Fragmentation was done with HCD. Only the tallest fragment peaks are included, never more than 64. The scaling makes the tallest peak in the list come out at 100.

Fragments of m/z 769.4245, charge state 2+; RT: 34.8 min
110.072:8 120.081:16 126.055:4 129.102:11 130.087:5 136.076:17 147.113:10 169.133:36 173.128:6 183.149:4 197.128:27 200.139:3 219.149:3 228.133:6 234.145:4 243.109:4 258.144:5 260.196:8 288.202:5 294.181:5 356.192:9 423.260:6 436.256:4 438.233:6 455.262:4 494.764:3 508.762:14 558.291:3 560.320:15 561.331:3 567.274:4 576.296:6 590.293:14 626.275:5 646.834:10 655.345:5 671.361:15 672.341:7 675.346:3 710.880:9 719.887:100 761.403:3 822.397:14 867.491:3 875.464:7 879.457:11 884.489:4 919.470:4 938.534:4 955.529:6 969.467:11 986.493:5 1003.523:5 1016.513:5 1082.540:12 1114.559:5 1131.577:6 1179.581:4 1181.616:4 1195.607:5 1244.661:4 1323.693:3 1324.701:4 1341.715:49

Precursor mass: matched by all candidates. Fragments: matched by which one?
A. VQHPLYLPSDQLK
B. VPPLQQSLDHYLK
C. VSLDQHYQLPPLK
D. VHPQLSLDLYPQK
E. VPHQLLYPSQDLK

Final answer: B, VPPLQQSLDHYLK.

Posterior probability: 0.99
Peak labels:
ion	m/z
y1	147.113
y2	260.196
y3	423.260
y4	560.320
y5	675.346
y7	875.464
y7++	438.233
y8	1003.523
y9	1131.577
y10	1244.661
y11	1341.715
y11++	671.361
y12++	719.887
b2	197.128
b3	294.181
b10++	558.291
y1-H2O	129.102
y1-NH3	130.087
y8-NH3	986.493
y9-NH3	1114.559
y11-H2O	1323.693
y12-H2O++	710.880
a2	169.133
int PPLQ	436.256
Imm-H	110.072
Imm-Y	136.076
y11-H2O 13C	1324.701
Likely also present: LNQVIFPVSYNDK, 2+, precursor 768.91. Ions: b2 228.133, b3 356.192, b4 455.262, y5 626.275, y7 822.397, y8 969.467, y10 1181.616